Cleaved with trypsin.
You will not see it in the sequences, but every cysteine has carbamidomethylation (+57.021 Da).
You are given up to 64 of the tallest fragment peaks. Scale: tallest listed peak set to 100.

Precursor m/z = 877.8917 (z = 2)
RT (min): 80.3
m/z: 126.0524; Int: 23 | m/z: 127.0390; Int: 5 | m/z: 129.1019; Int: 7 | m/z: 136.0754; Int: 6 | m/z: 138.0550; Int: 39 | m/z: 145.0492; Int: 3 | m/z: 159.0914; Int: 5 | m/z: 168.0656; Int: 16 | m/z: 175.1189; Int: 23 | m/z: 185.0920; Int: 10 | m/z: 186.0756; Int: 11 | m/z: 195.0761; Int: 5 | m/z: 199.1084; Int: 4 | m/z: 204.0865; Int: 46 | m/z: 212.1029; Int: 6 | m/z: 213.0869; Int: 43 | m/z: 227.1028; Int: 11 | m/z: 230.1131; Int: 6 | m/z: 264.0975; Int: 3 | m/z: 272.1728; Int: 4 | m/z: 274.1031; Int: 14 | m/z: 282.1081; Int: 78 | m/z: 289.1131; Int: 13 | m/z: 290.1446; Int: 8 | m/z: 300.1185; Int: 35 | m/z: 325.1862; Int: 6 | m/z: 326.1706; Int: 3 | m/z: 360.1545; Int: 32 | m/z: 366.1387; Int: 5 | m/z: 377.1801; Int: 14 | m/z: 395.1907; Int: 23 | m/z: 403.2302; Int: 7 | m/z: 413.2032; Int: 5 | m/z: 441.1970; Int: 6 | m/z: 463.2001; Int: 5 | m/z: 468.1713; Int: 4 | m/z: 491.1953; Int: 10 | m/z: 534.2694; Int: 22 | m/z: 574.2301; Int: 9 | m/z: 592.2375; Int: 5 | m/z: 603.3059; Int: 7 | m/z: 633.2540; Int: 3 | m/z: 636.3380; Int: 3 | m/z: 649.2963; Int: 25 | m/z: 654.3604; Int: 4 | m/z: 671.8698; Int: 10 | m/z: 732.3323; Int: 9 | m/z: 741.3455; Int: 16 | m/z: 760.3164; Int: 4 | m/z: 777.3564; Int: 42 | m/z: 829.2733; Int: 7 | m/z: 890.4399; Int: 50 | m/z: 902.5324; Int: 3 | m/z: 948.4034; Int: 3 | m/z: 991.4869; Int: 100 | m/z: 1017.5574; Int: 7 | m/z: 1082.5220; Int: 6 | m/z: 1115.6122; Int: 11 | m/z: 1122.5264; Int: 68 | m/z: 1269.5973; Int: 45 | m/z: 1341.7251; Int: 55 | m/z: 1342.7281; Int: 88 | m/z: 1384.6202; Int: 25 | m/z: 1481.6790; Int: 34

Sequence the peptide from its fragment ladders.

The precursor m/z of 877.8917 at charge 2+ translates to a neutral mass of 1753.769 Da.

Start at 19.018 (water plus a proton) and follow the y series from the C-terminus:
y1 175.1189: +156.1011 = R
y2 290.1446: +115.0257 = D
y3 403.2302: +113.0856 = L/I
y4 534.2694: +131.0392 = M
y5 649.2963: +115.0269 = D
y6 777.3564: +128.0601 = Q
y7 890.4399: +113.0835 = L/I
y8 991.4869: +101.0470 = T
y9 1122.5264: +131.0395 = M
y10 1269.5973: +147.0709 = F
y11 1384.6202: +115.0229 = D
y12 1481.6790: +97.0588 = P
From the final y ion to the whole peptide (MH+): 273.10 = a gap that could be C(+57.02) + L/I, or S + W

b ions in order from the N-terminus, measured from a proton (1.007):
b 274.1031: +273.0958 = a gap that could be C(+57.02) + L/I, or S + W
b 633.2540: +359.1509 = residues not identified by this step

Partial sequence: (273.0958 Da)PDFMTLQDMLDR. Leu and Ile weigh the same, so both are written L.

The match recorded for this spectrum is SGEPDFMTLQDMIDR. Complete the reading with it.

The gap of 273.0958 is SGE, calculated 273.096.
Total: 1753.765 Da calculated, 1753.769 Da from the precursor.

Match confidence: confident
Fragment ions: y1 175.1189, y2 290.1446, y3 403.2302, y4 534.2694, y5 649.2963, y6 777.3564, y7 890.4399, y8 991.4869, y9 1122.5264, y10 1269.5973, y11 1384.6202, y12 1481.6790, y12++ 741.3455, b3 274.1031, b6 633.2540, y12-H2O++ 732.3323, b5-H2O 468.1713, internal-PD-CO 185.0920, internal-EP-CO 199.1084, internal-PD 213.0869, internal-EP 227.1028, internal-PDF 360.1545, internal-PDFM 491.1953